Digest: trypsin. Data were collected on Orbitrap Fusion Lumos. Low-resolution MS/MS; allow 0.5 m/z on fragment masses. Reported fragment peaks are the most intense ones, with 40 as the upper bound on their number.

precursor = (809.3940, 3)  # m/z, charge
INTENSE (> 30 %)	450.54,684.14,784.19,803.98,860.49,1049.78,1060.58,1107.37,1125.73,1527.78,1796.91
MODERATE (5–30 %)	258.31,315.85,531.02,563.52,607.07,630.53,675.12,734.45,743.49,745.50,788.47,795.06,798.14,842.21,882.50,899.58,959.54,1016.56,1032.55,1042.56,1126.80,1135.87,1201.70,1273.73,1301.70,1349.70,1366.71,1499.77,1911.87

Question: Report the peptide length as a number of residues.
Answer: 23 amino acid residues.

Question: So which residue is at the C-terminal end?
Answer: R, arginine.

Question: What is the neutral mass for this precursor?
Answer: Applying (m/z − 1.00728) × 3 yields 2425.160 Da.

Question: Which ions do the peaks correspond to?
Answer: 258.31 y4(2+); 630.53 y5 +D; 315.85 y5(2+); 745.50 y6 +D; 899.58 y8 +PG; 450.54 y8(2+); 1125.73 y10 +PE; 563.52 y10(2+); 607.07 y11(2+) +S; 1366.71 y13 +PG; 684.14 y13(2+); 734.45 y14(2+) +T; 784.19 y15(2+) +V; 1049.78 y20(2+); 1107.37 y21(2+) +D; 860.49 b8; 959.54 b9 +V; 1060.58 b10 +T; 531.02 b10(2+); 1301.70 b13 +PGS; 1527.78 b15 +PE; 1796.91 b18 +PGD; 1911.87 b19 +D; 1349.70 y13-17; 1042.56 b10-18; 1032.55 a10; 1273.73 a13; 1499.77 a15; 675.12 y13-18(2+) or y19-18(3+)

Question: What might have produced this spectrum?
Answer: GRDGPYVDVTPGSPEPGDDALRR (prob. 0.99)

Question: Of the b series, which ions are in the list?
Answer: b8, b9, b10, b13, b15, b18 and b19.

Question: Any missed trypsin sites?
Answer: Yes, 2: after R2 and R22.

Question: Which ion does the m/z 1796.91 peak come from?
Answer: m/z 1796.91 is labelled b18, which refers to the first 18 residues (GRDGPYVDVTPGSPEPGD), charge 1+.

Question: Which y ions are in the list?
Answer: y4, y5, y6, y8, y10, y11, y13, y14, y15, y20 and y21.